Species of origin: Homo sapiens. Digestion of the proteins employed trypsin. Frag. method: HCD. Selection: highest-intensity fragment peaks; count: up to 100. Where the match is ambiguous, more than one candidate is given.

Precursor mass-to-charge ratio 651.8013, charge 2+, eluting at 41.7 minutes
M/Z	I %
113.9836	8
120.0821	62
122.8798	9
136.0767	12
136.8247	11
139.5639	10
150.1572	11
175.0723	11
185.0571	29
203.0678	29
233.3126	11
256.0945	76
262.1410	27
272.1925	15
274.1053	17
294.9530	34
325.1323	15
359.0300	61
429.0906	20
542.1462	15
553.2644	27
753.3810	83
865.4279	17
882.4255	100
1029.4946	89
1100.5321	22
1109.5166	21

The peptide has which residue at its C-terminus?
K = lysine.

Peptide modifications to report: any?
Yes, it has deamidation on N1.

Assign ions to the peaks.
| m/z | ion |
|---|---|
| 262.1410 | y_2 |
| 553.2644 | y_4 |
| 753.3810 | y_6 |
| 882.4255 | y_7 |
| 1029.4946 | y_8 |
| 1100.5321 | y_9 |
| 203.0678 | b_2 |
| 274.1053 | b_3 |
| 185.0571 | b_2-18 |
| 256.0945 | b_3-18 |
| 175.0723 | a_2 |
| 120.0821 | immonium F |
| 136.0767 | immonium Y |

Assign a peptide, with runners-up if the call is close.
1. N(deam)SAFESLYQDK, 99%

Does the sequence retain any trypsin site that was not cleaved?
It has none.

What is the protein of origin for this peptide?
U5 small nuclear ribonucleoprotein 200 kDa helicase (SNRNP200, O75643), residues 1314 to 1324.